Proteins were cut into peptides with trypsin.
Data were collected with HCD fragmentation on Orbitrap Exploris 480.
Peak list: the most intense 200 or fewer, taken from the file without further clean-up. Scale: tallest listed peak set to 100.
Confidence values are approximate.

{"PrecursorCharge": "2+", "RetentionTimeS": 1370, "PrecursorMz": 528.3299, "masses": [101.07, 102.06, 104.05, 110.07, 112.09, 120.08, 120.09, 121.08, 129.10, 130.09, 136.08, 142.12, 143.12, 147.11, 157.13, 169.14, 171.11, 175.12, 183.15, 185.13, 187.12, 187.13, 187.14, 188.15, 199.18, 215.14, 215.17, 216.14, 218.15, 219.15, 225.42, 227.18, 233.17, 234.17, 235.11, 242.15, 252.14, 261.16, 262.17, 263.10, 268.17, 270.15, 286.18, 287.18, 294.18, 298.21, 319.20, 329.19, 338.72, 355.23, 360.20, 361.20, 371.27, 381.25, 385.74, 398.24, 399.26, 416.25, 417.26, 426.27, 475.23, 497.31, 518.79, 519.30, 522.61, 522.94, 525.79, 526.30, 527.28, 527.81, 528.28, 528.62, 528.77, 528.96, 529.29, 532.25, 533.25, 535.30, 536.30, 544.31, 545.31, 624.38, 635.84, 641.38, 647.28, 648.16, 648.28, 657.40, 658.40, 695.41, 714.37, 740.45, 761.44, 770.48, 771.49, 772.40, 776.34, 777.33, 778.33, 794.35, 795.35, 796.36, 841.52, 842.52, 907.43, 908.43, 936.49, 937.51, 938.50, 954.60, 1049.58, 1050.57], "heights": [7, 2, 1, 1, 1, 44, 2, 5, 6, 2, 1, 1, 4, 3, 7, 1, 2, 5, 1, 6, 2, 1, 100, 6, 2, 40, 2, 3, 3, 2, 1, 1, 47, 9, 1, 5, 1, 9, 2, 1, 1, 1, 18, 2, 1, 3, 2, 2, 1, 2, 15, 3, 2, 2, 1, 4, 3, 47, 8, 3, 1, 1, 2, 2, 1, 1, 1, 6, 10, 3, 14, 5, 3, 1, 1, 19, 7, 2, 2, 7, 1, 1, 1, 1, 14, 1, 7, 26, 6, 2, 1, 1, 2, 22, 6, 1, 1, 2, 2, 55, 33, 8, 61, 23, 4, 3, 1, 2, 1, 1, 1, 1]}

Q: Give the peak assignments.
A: 147.11 is y(1), 218.15 is y(2), 319.20 is y(3), 416.25 is y(4), 544.31 is y(5), 657.40 is y(6), 770.48 is y(7), 385.74 is y(7)++, 841.52 is y(8), 954.60 is y(9), 215.14 is b(2), 286.18 is b(3), 399.26 is b(4), 129.10 is y(1)-H2O, 130.09 is y(1)-NH3, 398.24 is y(4)-H2O, 526.30 is y(5)-H2O, 268.17 is b(3)-H2O, 381.25 is b(4)-H2O, 187.14 is a(2), 371.27 is a(4), 157.13 is int(LA-CO), 185.13 is int(LA), 199.18 is int(LL-CO), 227.18 is int(LL), 242.15 is int(LQ), 252.14 is int(PTA-H2O), 270.15 is int(PTA), 298.21 is int(LAL), 355.23 is int(LLQ), 426.27 is int(ALLQ), 101.07 is immonium Q, 188.15 is a(2) iso1, 216.14 is b(2) iso1, 287.18 is b(3) iso1, 417.26 is y(4) iso1, 545.31 is y(5) iso1, 658.40 is y(6) iso1, 771.49 is y(7) iso1, 842.52 is y(8) iso1

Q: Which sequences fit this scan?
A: TLALLQPTAK - 0.99
Probably mixed in: FIFDGDGQR (2+, m/z 527.76): 175.12 is y(1), 261.16 is b(2), 360.20 is y(3), 475.23 is y(4), 532.25 is y(5), 647.28 is y(6), 794.35 is y(7), 907.43 is y(8)